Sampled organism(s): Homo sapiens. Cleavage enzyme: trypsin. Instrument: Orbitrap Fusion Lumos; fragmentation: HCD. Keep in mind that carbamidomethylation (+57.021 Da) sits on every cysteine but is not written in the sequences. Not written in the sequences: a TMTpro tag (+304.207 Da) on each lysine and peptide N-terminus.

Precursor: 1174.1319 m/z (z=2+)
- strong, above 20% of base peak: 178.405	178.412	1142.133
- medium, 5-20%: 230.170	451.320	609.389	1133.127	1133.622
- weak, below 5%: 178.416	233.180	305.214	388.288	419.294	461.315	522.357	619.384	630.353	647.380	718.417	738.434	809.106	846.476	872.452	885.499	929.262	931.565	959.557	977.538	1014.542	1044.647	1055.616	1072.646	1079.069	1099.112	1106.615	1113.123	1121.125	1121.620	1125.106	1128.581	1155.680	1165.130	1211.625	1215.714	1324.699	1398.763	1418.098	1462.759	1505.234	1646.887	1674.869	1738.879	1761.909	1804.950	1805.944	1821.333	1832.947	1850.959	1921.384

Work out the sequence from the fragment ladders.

The precursor ion at m/z 1174.1319 carries charge 2+, so its neutral mass is 2346.249 Da.

y ladder, starting at 19.018 for water plus a proton, read from the C-terminus:
y1 451.320: +432.302 = K(+304.21)
y2 522.357: +71.037 = A
y3 609.389: +87.032 = S
y4 738.434: +129.045 = E
y5 885.499: +147.065 = F
y6 1014.542: +129.043 = E
y7 1128.581: +114.039 = N
From the last y ion to the whole peptide (MH+): 1218.68 = an unresolved gap

b series (read from the N-terminus; start 1.007, a proton):
b1 461.315: +460.308 = R with the terminal +304.21
b(n) 647.380: +186.065 = tentatively W, or A + D, or E + G, order unknown
b(n) 718.417: +71.037 = A
b(n) 846.476: +128.059 = Q
b(n) 959.557: +113.081 = L/I
b(n) 1072.646: +113.089 = L/I
b(n) 1462.759: +390.113 = an unresolved gap
b(n) 1738.879: +276.120 = tentatively E + F, order unknown
Subtract the last b ion from the whole peptide (MH+, less water): 590.37 = an unresolved gap

The complement of y 1128.581 lies 147.04 from b 1072.646: M(+15.99)

These steps get as far as R<186.065>AQLLM(ox)NEFESAK, leaving the gaps open. L stands for leucine or isoleucine, which have the same mass.

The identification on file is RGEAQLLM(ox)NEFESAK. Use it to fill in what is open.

GE weighs 186.064, for the gap of 186.065.
Calculated mass 2346.250 Da; observed 2346.249 Da.

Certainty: firm, 99%
Labelled peaks: 305.214 cleaved tag; 451.320 y1; 461.315 b1; 522.357 y2; 609.389 y3; 619.384 a3; 630.353 b3-NH3; 647.380 b3; 718.417 b4; 738.434 y4; 846.476 b5; 885.499 y5; 931.565 a6; 959.557 b6; 1014.542 y6; 1044.647 a7; 1055.616 b7-NH3; 1072.646 b7; 1128.581 y7; 1142.133 p-CH4SO 2+; 1155.680 b8-CH4SO; 1165.130 p-H2O 2+; 1211.625 y8-CH4SO; 1324.699 y9-CH4SO; 1398.763 b10-CH4SO; 1462.759 b10; 1674.869 b12-CH4SO; 1738.879 b12; 1761.909 b13-CH4SO; 1832.947 b14-CH4SO